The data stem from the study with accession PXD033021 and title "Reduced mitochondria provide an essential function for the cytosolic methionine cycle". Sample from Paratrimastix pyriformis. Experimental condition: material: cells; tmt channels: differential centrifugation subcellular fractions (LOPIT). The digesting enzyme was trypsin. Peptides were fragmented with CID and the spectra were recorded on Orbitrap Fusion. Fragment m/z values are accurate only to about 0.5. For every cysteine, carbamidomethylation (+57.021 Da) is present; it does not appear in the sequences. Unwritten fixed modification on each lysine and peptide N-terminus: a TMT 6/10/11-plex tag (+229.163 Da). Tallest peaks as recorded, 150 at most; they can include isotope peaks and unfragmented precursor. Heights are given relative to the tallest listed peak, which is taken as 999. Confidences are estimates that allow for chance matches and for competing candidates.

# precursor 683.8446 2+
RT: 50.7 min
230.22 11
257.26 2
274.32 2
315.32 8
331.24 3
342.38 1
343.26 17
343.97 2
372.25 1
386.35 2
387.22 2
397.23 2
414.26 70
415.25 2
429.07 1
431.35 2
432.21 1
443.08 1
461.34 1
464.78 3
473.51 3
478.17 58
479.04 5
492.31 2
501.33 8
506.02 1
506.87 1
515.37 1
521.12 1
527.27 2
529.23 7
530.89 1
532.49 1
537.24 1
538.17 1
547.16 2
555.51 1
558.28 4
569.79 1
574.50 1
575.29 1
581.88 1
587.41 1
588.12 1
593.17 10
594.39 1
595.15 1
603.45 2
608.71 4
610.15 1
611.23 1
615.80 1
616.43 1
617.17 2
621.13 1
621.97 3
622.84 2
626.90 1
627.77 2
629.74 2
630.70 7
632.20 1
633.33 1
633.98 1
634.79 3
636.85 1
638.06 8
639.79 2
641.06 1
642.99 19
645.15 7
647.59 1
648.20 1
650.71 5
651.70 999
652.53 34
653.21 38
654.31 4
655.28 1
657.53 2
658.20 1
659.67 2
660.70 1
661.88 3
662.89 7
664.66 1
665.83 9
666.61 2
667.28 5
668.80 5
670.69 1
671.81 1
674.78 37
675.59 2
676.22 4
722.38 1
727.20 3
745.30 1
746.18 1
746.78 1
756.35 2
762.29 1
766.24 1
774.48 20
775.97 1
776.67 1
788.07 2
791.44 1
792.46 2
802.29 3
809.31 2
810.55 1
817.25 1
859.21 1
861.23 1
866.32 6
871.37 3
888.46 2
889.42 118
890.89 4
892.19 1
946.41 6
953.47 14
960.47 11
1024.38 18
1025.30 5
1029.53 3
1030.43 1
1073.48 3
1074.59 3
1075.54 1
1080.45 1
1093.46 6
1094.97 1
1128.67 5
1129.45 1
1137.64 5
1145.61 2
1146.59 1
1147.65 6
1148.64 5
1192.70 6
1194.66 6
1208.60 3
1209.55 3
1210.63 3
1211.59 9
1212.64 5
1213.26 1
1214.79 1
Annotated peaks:
| m/z | ion |
|---|---|
| 478.17 | y4+ |
| 414.26 | b2+ +LA |
| 774.48 | b6+ |
| 889.42 | b7+ +D |
| 674.78 | precursor-H2O++ |
| 415.25 | b2+ iso1 |
| 479.04 | y4+ iso1 |
Suggested sequence: LASGSEDGM[Oxidation]VR (confidence 0.90)
Formula: C52[13C]4H96N15[15N]O21S; Calculated mass: 1365.6761 Da; Matched intensity: 17%; Bond coverage: 3 of 10; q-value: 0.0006; Protein match: Serine-threonine kinase receptor-associated protein (PAPYR_8523, A0ABQ8UG32); Position in protein: 290-300; Taxon: Paratrimastix pyriformis